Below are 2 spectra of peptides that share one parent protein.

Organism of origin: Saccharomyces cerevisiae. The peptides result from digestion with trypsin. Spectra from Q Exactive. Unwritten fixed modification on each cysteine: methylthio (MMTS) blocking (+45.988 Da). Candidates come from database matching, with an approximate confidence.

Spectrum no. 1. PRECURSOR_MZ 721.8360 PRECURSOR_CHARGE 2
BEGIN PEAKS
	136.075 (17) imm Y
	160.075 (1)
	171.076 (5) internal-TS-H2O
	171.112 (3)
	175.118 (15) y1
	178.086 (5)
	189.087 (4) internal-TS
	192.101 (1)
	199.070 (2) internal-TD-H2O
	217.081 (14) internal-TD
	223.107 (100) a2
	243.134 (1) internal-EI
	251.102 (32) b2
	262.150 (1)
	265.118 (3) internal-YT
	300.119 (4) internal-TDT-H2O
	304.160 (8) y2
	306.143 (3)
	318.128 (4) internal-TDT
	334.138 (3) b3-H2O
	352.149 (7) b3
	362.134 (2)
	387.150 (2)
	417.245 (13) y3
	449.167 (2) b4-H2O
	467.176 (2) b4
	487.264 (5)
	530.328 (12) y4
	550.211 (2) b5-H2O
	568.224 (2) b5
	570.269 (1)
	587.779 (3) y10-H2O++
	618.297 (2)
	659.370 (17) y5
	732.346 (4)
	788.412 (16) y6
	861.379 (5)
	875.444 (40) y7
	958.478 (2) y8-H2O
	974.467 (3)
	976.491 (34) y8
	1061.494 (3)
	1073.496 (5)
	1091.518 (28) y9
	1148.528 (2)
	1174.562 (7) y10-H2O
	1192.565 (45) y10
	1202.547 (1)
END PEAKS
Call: SYTDTSEEIIER
Certainty: very high, 99%
Could also be: n/a

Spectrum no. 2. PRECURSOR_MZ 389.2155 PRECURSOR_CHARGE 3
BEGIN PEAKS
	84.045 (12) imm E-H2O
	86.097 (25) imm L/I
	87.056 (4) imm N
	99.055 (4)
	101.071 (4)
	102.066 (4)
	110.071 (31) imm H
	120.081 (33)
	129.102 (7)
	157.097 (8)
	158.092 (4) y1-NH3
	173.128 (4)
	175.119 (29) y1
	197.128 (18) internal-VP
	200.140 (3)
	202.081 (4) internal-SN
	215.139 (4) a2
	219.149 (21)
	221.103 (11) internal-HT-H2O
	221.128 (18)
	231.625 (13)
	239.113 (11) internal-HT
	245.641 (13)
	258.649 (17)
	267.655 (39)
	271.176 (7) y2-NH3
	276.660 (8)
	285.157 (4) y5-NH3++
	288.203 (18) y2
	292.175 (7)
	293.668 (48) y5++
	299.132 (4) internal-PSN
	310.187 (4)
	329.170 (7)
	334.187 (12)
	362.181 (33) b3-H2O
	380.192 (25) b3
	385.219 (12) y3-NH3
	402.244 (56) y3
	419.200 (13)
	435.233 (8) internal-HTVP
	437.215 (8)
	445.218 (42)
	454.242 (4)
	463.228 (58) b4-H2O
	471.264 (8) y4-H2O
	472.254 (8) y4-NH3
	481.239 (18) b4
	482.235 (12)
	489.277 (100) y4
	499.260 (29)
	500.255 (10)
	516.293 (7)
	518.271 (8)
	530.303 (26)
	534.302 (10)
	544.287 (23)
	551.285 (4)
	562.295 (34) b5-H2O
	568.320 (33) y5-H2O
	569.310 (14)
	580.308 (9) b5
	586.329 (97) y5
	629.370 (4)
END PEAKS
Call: ELHTVPSNLR
Certainty: very high, 99%
Could also be: n/a

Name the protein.
Myo-inositol transporter 1 (ITR1, P30605).

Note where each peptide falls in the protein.
SYTDTSEEIIER (289-300), ELHTVPSNLR (327-336).

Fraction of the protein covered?
4% (22 of 584 residues).